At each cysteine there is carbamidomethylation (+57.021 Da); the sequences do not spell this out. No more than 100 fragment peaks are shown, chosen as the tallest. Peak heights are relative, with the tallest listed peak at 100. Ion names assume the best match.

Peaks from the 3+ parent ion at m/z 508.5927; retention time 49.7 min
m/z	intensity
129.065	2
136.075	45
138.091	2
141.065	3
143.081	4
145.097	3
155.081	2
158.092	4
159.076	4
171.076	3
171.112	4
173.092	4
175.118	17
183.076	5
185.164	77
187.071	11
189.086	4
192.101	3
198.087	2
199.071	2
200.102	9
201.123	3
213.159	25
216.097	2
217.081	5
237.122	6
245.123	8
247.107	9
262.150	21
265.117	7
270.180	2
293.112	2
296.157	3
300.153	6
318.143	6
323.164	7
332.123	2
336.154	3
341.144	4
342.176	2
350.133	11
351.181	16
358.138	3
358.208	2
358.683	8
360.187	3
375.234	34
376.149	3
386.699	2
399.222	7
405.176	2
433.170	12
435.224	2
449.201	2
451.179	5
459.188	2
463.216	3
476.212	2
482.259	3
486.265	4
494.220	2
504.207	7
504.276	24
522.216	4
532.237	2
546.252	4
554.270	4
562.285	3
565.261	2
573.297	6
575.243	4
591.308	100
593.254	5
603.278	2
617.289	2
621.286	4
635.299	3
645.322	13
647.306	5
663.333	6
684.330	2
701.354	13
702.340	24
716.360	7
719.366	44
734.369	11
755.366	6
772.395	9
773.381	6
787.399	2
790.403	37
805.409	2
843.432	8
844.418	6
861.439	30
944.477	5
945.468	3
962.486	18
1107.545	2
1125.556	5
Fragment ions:
immonium Y 136.075
int. AA 143.081
int. TA-CO 145.097
int. TA-H2O 155.081
y_1-NH3 158.092
int. GE-CO 159.076
int. IG 171.112
int. TA 173.092
y_1 175.118
a_2 185.164
int. GE 187.071
int. SE-CO 189.086
int. QS-H2O 198.087
int. SE-H2O 199.071
int. AQ 200.102
int. IS 201.123
b_2 213.159
int. QS 216.097
int. SE 217.081
int. YT-CO 237.122
y_2-NH3 245.123
int. YT-H2O 247.107
y_2 262.150
int. YT 265.117
b_3 270.180
int. EY 293.112
y_5 2+ 296.157
int. IGE 300.153
int. YTA-H2O 318.143
int. GEY-H2O 332.123
int. YTA 336.154
int. GEY 350.133
y_6-H2O 2+ 351.181
y_3-NH3 358.208
y_6 2+ 360.187
y_3 375.234
y_7-H2O 2+ 386.699
b_4 399.222
int. GEYT 451.179
int. IGEY 463.216
y_4-H2O 486.265
y_4 504.276
y_10-H2O 2+ 554.270
b_5 562.285
y_5-H2O 573.297
y_5 591.308
b_6-H2O 645.322
y_12-H2O 2+ 647.306
b_6 663.333
y_6-H2O 701.354
y_6-NH3 702.340
b_7-H2O 716.360
y_6 719.366
b_7 734.369
y_7-H2O 772.395
y_7-NH3 773.381
b_8-H2O 787.399
y_7 790.403
b_8 805.409
y_8-H2O 843.432
y_8-NH3 844.418
y_8 861.439
y_9-H2O 944.477
y_9-NH3 945.468
y_9 962.486
y_10-H2O 1107.545
y_10 1125.556
Top hit: VIGEYTAAQSEISR (confidence 0.99)
Molecular formula: C65H106N18O24
Calculated monoisotopic mass: 1522.7627 Da
Mass error: -4.2 ppm
Protein: Putative Uncharacterized membrane-associated protein (NVIE_015120, A0A060HRC9)
Residues: 264-277
Precursor neutral mass: 1522.756 Da

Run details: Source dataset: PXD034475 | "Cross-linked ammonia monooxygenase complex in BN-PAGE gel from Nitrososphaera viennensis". The sample was prepared from Nitrososphaera viennensis EN76. The sample: strain: EN76; material: membrane protein complex (ammonia monooxygenase band); treatment: DSSO cross-linking; medium: freshwater medium with ammonium chloride and pyruvate, continuous culture; extract: DDM membrane extract, BN-PAGE band 7. The proteins were cleaved with trypsin. Tandem mass spectra were obtained on Q Exactive HF by means of HCD fragmentation.